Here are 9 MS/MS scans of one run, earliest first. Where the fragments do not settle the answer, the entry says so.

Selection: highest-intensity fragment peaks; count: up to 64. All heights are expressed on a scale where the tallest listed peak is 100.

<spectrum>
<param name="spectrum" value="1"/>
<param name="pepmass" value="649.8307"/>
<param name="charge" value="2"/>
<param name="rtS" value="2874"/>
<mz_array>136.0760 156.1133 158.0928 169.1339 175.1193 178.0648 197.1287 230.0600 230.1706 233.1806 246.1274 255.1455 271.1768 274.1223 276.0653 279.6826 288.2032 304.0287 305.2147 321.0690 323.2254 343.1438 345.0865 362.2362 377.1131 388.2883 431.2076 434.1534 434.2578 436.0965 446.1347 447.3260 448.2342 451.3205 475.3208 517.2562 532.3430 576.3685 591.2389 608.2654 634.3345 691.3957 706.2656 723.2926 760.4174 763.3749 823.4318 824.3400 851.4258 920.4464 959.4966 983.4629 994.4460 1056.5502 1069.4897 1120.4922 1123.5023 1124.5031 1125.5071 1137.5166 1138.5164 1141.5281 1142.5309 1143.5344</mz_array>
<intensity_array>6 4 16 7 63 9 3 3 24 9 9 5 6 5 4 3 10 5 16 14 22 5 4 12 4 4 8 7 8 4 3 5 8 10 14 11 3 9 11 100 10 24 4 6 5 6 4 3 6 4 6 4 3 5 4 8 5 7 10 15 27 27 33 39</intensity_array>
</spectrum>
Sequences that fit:
- (+304.21)-GLTDC(+57.02)C(+57.02)LR	0.99
Bonds covered: 7 of 7; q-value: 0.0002; Protein: Mitochondrial ornithine transporter 1 (Slc25a15, A0A0G2K309)
Labelled peaks:
- y1, 175.12
- y2, 288.20
- y3, 448.23
- y4, 608.27
- y5, 723.29
- y6, 824.34
- b1, 362.24
- b2, 475.32
- b3, 576.37
- b4, 691.40
- b5, 851.43
- y1-NH3, 158.09
- y2-NH3, 271.18
- y3-NH3, 431.21
- y4-NH3, 591.24
- y5-NH3, 706.27
- a2, 447.33
- a5, 823.43
- int C(+57.02)L-CO, 246.13
- int C(+57.02)L, 274.12
- int DC(+57.02), 276.07
- int C(+57.02)C(+57.02), 321.07
- int TDC(+57.02), 377.11
- int C(+57.02)C(+57.02)L, 434.15
- int DC(+57.02)C(+57.02), 436.10
- whole tag, 305.21

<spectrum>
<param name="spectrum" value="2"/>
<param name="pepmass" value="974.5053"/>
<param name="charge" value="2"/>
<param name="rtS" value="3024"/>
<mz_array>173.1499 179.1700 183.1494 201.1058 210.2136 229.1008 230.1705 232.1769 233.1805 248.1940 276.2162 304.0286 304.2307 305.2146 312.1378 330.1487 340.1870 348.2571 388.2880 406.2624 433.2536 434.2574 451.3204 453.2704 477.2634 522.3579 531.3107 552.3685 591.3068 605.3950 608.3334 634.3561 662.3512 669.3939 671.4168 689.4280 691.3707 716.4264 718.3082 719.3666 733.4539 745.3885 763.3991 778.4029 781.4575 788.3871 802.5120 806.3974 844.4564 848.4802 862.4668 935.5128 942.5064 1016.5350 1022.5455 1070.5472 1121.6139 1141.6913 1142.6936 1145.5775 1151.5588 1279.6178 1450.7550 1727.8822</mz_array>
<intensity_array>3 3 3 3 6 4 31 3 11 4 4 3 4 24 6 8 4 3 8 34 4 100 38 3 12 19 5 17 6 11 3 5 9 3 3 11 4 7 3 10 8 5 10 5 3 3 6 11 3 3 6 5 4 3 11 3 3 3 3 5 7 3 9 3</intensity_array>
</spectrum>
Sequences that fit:
- (+304.21)-EPMTVSSDQM(+15.99)AK(+304.21)	0.99
Bonds covered: 9 of 11; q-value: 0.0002; Protein: Carbonic anhydrase 3 (Ca3, P14141)
Labelled peaks:
- y1, 451.32
- y2, 522.36
- y3, 669.39
- b1, 434.26
- b2, 531.31
- b3, 662.35
- b4, 763.40
- b5, 862.47
- b8, 1151.56
- b9, 1279.62
- y3-CH4SO, 605.40
- y4-CH4SO, 733.45
- y5-CH4SO, 848.48
- y6-CH4SO, 935.51
- y7-CH4SO, 1022.55
- y8-CH4SO, 1121.61
- y11-CH4SO, 1450.76
- b4-H2O, 745.39
- b5-H2O, 844.46
- a1, 406.26
- a3, 634.36
- precursor-CH4SO²⁺, 942.51
- int PM-CO, 201.11
- int PM, 229.10
- int PMT-H2O, 312.14
- int PMT, 330.15
- whole tag, 305.21
Probably mixed in: (+304.21)-GDNQSPIELHTK(+304.21)/2 at m/z 974.04, with b2 477.26, y2 552.37, b3 591.31, y3 689.43, b4 719.37, y4 802.51, b5 806.40, b7 1016.54, y7 1141.69, b8 1145.58

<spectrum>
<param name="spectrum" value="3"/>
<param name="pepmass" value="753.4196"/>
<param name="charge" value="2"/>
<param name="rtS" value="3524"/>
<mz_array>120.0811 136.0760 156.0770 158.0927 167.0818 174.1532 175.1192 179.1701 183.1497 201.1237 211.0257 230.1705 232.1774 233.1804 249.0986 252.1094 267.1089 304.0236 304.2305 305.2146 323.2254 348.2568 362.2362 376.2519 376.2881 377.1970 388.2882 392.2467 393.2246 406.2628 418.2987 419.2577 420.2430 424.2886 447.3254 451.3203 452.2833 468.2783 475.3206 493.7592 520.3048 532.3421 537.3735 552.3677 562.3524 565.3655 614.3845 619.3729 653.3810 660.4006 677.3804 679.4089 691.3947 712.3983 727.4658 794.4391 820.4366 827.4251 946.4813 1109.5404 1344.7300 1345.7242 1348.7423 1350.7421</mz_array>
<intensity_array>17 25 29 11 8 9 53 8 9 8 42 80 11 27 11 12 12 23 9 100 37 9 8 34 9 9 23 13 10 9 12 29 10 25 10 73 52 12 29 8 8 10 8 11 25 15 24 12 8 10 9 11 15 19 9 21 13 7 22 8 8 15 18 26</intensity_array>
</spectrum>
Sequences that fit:
- (+304.21)-FINDC(+57.02)TK(+304.21)	0.99
Bonds covered: 6 of 6; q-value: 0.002
Labelled peaks:
- y1, 451.32
- y2, 552.37
- y3, 712.40
- y4, 827.43
- b1, 452.28
- b2, 565.37
- b3, 679.41
- b4, 794.44
- a1, 424.29
- a2, 537.37
- F immonium, 120.08
- whole tag, 305.21

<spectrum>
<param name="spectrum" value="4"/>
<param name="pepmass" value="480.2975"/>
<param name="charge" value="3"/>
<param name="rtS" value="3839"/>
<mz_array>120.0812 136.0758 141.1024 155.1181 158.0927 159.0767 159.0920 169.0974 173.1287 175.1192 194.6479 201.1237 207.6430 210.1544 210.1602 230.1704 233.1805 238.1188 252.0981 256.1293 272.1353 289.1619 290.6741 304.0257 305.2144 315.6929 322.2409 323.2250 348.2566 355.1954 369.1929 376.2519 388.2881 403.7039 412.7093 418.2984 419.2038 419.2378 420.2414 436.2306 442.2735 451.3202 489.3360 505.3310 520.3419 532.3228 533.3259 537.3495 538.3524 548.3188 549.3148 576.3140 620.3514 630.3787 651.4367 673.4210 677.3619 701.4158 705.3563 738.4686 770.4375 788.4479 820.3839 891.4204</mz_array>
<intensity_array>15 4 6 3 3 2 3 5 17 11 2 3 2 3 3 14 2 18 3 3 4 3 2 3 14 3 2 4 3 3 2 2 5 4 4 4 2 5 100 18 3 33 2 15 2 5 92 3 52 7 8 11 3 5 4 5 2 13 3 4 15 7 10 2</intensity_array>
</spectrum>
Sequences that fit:
- (+304.21)-DIPASLSK(+304.21)	0.99
Bonds covered: 7 of 7; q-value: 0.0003
Labelled peaks:
- y1, 451.32
- y2, 538.35
- y3, 651.44
- y4, 738.47
- b1, 420.24
- b2, 533.33
- b3, 630.38
- b4, 701.42
- b5, 788.45
- y2-H2O, 520.34
- b5-H2O, 770.44
- a2, 505.33
- a4, 673.42
- int PA-CO, 141.10
- int AS, 159.08
- int PA, 169.10
- int SL-CO, 173.13
- int SL, 201.12
- int PAS-H2O, 238.12
- int PAS, 256.13
- whole tag, 305.21

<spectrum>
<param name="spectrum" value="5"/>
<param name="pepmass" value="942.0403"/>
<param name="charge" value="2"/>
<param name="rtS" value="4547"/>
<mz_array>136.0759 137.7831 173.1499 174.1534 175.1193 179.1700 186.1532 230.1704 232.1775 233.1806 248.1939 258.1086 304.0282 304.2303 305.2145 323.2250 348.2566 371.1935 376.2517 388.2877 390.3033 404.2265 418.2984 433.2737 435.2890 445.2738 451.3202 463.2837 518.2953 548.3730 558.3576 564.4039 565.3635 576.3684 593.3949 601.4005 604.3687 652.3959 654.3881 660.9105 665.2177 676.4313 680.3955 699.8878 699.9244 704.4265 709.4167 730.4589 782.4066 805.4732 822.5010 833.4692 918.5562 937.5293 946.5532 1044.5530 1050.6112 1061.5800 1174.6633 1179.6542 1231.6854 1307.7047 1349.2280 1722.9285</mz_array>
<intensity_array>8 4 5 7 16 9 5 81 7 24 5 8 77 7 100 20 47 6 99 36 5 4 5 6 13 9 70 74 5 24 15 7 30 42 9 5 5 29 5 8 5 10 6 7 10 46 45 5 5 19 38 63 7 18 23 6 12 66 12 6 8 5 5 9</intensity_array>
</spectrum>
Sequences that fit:
- (+304.21)-ASLQELDLGSNK(+304.21)	0.99
Bonds covered: 11 of 11; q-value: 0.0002; Protein: Ribonuclease inhibitor (Rnh1, P29315)
Labelled peaks:
- y1, 451.32
- y2, 565.36
- y3, 652.40
- y4, 709.42
- y5, 822.50
- y6, 937.53
- y7, 1050.61
- y8, 1179.65
- y9, 1307.70
- b1, 376.25
- b2, 463.28
- b3, 576.37
- b4, 704.43
- b5, 833.47
- b6, 946.55
- b7, 1061.58
- b8, 1174.66
- b9, 1231.69
- y5-NH3, 805.47
- b2-H2O, 445.27
- b3-H2O, 558.36
- b7-NH3, 1044.55
- a1, 348.26
- a2, 435.29
- a3, 548.37
- a4, 676.43
- a6, 918.56
- int QE, 258.11
- int LQE, 371.19
- whole tag, 305.21

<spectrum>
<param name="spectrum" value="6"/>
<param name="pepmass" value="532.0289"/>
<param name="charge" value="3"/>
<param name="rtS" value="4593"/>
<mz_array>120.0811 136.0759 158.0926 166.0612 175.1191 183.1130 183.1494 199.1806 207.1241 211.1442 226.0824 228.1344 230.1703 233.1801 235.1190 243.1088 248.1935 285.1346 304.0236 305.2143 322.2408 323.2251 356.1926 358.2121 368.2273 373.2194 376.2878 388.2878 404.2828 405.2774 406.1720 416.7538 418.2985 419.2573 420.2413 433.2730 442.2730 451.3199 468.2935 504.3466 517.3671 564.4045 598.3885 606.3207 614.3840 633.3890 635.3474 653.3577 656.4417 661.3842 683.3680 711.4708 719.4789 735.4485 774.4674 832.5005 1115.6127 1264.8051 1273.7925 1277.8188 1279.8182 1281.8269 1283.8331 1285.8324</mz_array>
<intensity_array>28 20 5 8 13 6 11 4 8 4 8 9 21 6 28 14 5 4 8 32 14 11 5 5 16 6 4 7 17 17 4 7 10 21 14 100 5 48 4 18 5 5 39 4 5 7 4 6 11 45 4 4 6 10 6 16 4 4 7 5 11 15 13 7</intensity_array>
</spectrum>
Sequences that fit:
- (+304.21)-VIRPLFLK(+304.21)	0.70
- (+304.21)-VIRPIFLK(+304.21)	0.15
Leucine and isoleucine cannot be told apart here.
Labelled peaks (first sequence):
- y1, 451.32
- y2, 564.40
- y3, 711.47
- b1, 404.28
- b2, 517.37
- b3-NH3, 656.44
- a1, 376.29
- F immonium, 120.08
- whole tag, 305.21
Probably mixed in: (+304.21)-QVEILNQYPHFK(+304.21)/4 at m/z 531.81, with y2 598.39, b3 661.38, y3 735.45, b4 774.47, y4 832.50

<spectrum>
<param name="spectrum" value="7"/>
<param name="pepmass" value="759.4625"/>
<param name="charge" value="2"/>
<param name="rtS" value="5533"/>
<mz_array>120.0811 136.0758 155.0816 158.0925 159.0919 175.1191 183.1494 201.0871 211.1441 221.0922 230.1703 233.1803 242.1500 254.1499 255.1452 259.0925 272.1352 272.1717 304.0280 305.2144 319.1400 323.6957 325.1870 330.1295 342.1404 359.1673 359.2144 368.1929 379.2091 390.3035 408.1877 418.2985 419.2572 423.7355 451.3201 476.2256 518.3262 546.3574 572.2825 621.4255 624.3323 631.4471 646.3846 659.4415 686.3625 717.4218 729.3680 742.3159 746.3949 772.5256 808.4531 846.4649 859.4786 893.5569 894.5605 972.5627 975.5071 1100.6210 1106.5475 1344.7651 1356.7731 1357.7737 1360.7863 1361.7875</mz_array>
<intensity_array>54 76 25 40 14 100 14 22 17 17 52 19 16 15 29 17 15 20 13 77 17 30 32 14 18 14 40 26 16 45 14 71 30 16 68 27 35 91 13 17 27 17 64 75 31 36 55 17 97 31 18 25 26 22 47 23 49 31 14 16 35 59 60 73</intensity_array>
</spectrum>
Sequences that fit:
- (+304.21)-LQLIPGVNGFR	0.99
Bonds covered: 6 of 10; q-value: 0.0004; Protein: Kynureninase (Kynu, P70712)
Labelled peaks:
- y1, 175.12
- y3, 379.21
- y7, 746.39
- y8, 859.48
- y9, 972.56
- y10, 1100.62
- b1, 418.30
- b2, 546.36
- b3, 659.44
- b4, 772.53
- y1-NH3, 158.09
- y4-NH3, 476.23
- y7-NH3, 729.37
- a1, 390.30
- a3, 631.45
- int PGV, 254.15
- int NGF, 319.14
- int PGVN, 368.19
- int PGVNGF, 572.28
- F immonium, 120.08
- whole tag, 305.21

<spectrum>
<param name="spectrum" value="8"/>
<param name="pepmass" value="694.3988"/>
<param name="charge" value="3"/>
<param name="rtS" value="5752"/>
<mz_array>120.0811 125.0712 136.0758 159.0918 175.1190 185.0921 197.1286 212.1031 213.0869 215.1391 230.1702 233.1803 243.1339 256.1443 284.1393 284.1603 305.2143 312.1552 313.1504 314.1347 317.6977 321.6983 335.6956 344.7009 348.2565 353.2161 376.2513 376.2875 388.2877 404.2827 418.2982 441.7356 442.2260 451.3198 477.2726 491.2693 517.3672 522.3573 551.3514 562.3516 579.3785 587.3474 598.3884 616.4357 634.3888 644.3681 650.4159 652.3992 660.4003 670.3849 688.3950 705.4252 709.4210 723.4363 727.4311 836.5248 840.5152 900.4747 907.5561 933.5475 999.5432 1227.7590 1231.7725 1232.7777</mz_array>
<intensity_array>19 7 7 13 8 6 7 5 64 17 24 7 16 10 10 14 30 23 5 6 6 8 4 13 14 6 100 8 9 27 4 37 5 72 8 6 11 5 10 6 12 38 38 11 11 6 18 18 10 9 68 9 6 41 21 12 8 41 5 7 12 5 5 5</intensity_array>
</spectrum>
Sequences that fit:
- (+304.21)-APNTPDVLEIEFK(+304.21)	0.99
Bonds covered: 9 of 12; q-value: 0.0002; Protein: Argininosuccinate synthase (Ass1, P09034)
Labelled peaks:
- y1, 451.32
- y2, 598.39
- y3, 727.43
- y4, 840.52
- b1, 376.25
- b3, 587.35
- b4, 688.40
- b6, 900.47
- b7, 999.54
- y3-H2O, 709.42
- b4-H2O, 670.38
- a1, 348.26
- a4, 660.40
- int PD-CO, 185.09
- int PN, 212.10
- int PD, 213.09
- int LE-CO, 215.14
- int LE, 243.13
- int PDV, 312.16
- int PNT, 313.15
- int TPD, 314.13
- F immonium, 120.08
- whole tag, 305.21

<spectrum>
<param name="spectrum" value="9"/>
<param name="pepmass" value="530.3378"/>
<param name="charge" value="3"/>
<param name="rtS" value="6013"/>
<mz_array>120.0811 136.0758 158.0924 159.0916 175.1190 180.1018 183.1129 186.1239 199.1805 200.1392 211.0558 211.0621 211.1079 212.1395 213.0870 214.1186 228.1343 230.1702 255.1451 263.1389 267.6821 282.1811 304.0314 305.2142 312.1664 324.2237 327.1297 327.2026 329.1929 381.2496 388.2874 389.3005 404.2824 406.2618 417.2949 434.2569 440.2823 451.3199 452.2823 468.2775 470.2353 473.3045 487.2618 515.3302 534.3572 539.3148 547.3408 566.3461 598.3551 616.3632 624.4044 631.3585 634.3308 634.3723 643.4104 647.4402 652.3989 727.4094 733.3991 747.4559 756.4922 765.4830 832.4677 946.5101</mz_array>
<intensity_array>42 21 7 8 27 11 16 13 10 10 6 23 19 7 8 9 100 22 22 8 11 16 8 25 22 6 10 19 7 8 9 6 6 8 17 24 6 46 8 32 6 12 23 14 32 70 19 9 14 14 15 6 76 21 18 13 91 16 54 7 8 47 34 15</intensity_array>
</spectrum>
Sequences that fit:
- (+304.21)-YALLLLM(+15.99)K(+304.21)	0.98
Bonds covered: 6 of 7; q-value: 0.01
Labelled peaks:
- y1, 451.32
- y2, 598.36
- b1, 468.28
- b2, 539.31
- b3, 652.40
- b4, 765.48
- y2-CH4SO, 534.36
- y3-CH4SO, 647.44
- a1, 440.28
- a3, 624.40
- Y immonium, 136.08
- whole tag, 305.21

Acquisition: Species sampled: Rattus norvegicus. The sample: strain: Wistar (RjHan:WI), male; material: liver; fraction: 1. The enzyme used for digestion was trypsin. Instrument: Q Exactive HF, HCD.